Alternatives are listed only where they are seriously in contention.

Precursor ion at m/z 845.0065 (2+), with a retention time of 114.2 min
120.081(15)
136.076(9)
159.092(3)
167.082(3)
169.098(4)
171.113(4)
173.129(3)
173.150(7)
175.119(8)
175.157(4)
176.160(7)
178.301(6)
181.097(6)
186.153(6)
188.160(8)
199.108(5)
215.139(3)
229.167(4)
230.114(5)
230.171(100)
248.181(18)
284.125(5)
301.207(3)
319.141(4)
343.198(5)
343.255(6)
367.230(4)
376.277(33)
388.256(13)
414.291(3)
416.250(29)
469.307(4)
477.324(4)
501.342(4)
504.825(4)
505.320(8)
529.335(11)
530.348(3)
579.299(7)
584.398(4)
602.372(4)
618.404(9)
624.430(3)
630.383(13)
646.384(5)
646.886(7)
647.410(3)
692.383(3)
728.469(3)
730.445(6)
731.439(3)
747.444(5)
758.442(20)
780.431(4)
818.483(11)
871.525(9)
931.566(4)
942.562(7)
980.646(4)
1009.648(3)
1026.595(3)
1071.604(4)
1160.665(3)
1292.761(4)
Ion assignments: 159.092 = imm(W), 230.171 = intact tag, 343.198 = LTQ internal, 376.277 = y1, 388.256 = a1, 416.250 = b1, 501.342 = a2, 505.320 = y2, 529.335 = b2, 618.404 = y3, 630.383 = b3, 730.445 = a4, 747.444 = y4, 758.442 = b4, 818.483 = y5, 871.525 = b5, 931.566 = y6, 942.562 = b6, 1071.604 = b7, 1160.665 = y8
Best match: [+229.1629]-WLTQIAELEK[+229.1629]
Confidence: very strong, 99%
PTMs: a TMT 6/10/11-plex tag on the N-terminus and a TMT 6/10/11-plex tag on K10
Formula: C73[13C]8H131N15[15N]2O21
Calculated monoisotopic mass: 1687.9915 Da
Matched intensity: 57%
Cleavages seen: 9 of 9
Source protein: Huntingtin-interacting protein 1 (Hip1, Q8VD75)
Position in protein: 558-567
Taxon: Mus musculus
Neutral mass: 1687.998 Da

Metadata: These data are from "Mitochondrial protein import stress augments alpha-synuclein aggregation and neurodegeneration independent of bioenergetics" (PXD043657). Sampled organism(s): Mus musculus. Conditions of this sample: material: spinal cord, Triton X-100 insoluble fraction; extract: 0.5% Triton X-100 insoluble fraction. Digestion protease: trypsin. Spectra were acquired on Orbitrap Fusion Lumos.